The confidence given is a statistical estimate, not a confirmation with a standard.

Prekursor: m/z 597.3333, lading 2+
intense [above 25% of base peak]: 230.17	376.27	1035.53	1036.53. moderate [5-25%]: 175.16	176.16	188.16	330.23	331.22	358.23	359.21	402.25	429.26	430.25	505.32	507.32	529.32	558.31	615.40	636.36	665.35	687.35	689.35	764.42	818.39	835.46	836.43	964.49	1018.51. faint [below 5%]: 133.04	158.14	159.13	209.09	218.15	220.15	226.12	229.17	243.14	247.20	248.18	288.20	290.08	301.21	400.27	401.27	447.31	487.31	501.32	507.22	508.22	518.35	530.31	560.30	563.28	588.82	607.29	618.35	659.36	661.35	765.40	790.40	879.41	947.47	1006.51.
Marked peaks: {"376.27": "y1", "507.32": "y2", "764.42": "y5", "835.46": "y6", "359.21": "b1", "430.25": "b2", "687.35": "b5", "818.39": "b6", "331.22": "a1", "402.25": "a2", "659.36": "a5", "790.40": "a6", "588.82": "parent-NH3(2+)", "230.17": "tag ion"}
Candidate: (tmt)-EAAN(deam)AMK(tmt) (prob. 70%) or (tmt)-EAAEMGK(tmt) (prob. 10%)
More than one sequence is compatible with the scan.
Neutral mass: 1192.652 Da

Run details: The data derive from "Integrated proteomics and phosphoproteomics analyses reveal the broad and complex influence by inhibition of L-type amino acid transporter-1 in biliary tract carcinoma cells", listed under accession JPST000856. Source species: Homo sapiens. Recorded for this sample: strain: KKU-100; material: biliary tract cancer cells; extract: whole proteome. For digestion, trypsin was used. Run on Q Exactive.